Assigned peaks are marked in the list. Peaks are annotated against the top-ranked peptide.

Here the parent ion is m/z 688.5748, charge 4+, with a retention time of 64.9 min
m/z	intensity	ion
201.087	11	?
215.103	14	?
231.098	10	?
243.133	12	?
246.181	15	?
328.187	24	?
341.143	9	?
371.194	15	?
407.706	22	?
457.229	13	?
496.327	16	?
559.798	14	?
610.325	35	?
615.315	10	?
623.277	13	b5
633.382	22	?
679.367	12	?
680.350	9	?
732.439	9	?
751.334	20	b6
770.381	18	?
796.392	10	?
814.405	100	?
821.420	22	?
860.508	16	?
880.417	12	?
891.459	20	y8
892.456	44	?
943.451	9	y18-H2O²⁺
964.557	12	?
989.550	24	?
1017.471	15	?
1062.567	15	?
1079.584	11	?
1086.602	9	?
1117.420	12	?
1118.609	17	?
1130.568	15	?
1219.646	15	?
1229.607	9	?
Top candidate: HEQIDQPQDVNSFAGGHPGLFQDSK [low]

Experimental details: Origin (species): Homo sapiens. Experimental condition: material: cells; extract: anti-Flag immunoprecipitation. Digestion: trypsin. Instrument and fragmentation method: Q Exactive HF, HCD.